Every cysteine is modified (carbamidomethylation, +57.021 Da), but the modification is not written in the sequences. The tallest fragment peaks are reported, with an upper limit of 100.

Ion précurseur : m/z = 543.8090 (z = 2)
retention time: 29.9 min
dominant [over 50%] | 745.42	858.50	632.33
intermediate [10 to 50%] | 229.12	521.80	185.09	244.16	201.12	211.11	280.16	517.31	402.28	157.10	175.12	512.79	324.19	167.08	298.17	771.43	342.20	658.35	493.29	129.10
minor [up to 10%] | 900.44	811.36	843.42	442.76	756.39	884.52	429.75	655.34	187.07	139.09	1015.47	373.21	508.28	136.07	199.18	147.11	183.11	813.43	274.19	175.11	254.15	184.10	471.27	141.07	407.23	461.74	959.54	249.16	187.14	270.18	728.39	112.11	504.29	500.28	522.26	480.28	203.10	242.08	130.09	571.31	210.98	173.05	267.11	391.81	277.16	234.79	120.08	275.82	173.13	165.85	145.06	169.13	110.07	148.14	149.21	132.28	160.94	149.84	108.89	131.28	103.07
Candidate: (+26.02)-TTLIDDKVR
Match probability: 0.70
Close rivals: anything else - 0.30
Measured neutral mass: 1085.603 Da
Peak annotations:
y6 745.42
y7 858.50
y5 632.33
b2 229.12
a2 201.12
b2-H2O 211.11
y4 517.31
y3 402.28
y1 175.12
b3-H2O 324.19
b3 342.20
y7++ 429.75
y6++ 373.21
b7 813.43
y2 274.19
y8-H2O++ 471.27
y8 959.54
y6-NH3 728.39
y4-NH3 500.28
y8++ 480.28

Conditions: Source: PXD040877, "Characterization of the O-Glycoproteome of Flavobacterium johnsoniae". The material is from Flavobacterium johnsoniae UW101. Recorded for this sample: strain: UW101; extract: SDS-PAGE gel bands, trypsin digest. The peptides come from proteins digested with trypsin. Instrument of acquisition: Orbitrap Fusion Lumos.